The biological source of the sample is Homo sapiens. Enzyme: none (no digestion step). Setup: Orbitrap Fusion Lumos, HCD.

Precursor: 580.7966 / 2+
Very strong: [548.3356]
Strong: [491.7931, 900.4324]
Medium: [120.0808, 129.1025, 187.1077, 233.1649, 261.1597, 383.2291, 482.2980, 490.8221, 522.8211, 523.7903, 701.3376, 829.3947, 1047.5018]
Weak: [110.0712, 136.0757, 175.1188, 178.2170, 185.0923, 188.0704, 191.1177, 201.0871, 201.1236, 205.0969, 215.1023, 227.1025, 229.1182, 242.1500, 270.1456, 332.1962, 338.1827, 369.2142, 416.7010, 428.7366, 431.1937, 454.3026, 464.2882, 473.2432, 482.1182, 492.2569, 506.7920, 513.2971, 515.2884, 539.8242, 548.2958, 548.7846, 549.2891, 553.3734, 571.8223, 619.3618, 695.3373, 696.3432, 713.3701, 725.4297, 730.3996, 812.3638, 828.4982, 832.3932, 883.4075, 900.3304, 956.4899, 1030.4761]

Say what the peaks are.
- y1, 205.0969
- y3, 431.1937
- y5, 701.3376
- y6, 829.3947
- y7, 900.4324
- y8, 1047.5018
- b2, 261.1597
- b3, 332.1962
- b6, 730.3996
- b8, 956.4899
- y6-NH3, 812.3638
- y7-NH3, 883.4075
- y8-NH3, 1030.4761
- b6-NH3, 713.3701
- a2, 233.1649
- imm(F), 120.0808

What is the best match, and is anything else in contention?
IFAQNRPEW - secure, 99%

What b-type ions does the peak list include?
b2, b3, b6 and b8.

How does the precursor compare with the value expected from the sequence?
Calc. m/z 580.7960, error +1.0 ppm.

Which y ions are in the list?
y1, y3, y5, y6, y7 and y8.